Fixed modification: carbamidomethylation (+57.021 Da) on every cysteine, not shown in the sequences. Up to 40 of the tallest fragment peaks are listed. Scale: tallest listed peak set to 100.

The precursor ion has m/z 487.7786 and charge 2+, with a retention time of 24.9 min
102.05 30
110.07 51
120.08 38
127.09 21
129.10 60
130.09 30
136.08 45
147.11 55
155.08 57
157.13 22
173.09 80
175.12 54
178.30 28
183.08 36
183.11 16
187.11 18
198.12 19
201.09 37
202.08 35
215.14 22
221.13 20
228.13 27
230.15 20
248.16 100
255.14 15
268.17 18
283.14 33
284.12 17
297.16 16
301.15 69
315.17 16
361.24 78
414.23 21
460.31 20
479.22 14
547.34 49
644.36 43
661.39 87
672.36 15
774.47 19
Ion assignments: 147.11 -> y1 +K, 248.16 -> y2 +T, 361.24 -> y3 +L, 460.31 -> y4 +V, 547.34 -> y5 +S, 661.39 -> y6 +N, 774.47 -> y7 +I, 201.09 -> b2 +EA, 129.10 -> y1-H2O, 130.09 -> y1-NH3, 230.15 -> y2-H2O, 644.36 -> y6-NH3, 183.08 -> b2-H2O, 102.05 -> a1, 173.09 -> a2, 187.11 -> int. SV, 202.08 -> int. NS, 215.14 -> int. LT, 228.13 -> int. IN, 283.14 -> int. NSV-H2O, 297.16 -> int. INS-H2O, 301.15 -> int. NSV, 315.17 -> int. INS, 414.23 -> int. INSV
Proposed peptide: EAINSVLTK
Est. probability: 0.99
Alternative assignments: none in contention
Mods: none
Organism: Scylla paramamosain
Measured neutral mass: 973.543 Da
Order taken from the database: E1-A2

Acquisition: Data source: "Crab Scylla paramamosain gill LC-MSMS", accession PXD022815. This sample is of Scylla paramamosain origin. Enzyme: trypsin. Acquisition: HCD on Orbitrap Fusion Lumos.